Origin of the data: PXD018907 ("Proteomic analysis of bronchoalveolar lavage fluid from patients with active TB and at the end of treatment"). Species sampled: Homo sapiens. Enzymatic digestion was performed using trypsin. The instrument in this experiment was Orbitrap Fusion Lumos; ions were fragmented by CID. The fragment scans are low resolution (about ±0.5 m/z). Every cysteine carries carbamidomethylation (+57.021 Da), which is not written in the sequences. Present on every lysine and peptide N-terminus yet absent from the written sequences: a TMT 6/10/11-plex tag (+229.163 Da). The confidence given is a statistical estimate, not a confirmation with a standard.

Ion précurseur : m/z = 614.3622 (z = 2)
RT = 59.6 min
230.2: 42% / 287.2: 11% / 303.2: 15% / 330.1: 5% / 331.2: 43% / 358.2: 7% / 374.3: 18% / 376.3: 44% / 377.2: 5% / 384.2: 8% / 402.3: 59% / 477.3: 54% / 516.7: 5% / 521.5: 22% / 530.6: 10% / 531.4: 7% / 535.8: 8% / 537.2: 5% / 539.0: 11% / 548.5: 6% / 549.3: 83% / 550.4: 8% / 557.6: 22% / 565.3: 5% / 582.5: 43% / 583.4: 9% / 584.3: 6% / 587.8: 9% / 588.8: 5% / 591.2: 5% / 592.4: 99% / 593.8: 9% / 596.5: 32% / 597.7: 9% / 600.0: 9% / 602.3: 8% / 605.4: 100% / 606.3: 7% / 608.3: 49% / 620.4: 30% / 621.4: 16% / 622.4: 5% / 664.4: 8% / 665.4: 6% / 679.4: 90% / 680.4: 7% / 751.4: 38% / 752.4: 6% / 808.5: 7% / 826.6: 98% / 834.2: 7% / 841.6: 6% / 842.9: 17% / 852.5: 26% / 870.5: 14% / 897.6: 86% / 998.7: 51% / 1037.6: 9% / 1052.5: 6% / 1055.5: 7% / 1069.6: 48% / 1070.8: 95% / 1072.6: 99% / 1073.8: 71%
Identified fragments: 376.3 -> y1 +K; 477.3 -> y2 +T; 608.3 -> y3 +M; 679.4 -> y4 +A; 826.6 -> y5 +F; 897.6 -> y6 +A; 331.2 -> b1 +T; 402.3 -> b2 +A; 549.3 -> b3 +F; 620.4 -> b4 +A; 751.4 -> b5 +M; 852.5 -> b6 +T; 358.2 -> y1-H2O; 808.5 -> y5-H2O; 384.2 -> b2-H2O; 602.3 -> b4-H2O; 303.2 -> a1; 374.3 -> a2; 605.4 -> precursor-H2O++; 377.2 -> y1 isotope; 550.4 -> b3 isotope; 621.4 -> b4 isotope; 680.4 -> y4 isotope; 752.4 -> b5 isotope
Peptide call: TAFAMTK (99%)
PTMs: only the fixed ones; Error: -0.0 ppm; Backbone bonds with an ion: 6 of 6; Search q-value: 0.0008; Specificity: one end was not made by the enzyme; Order not fixed by the main ion series: none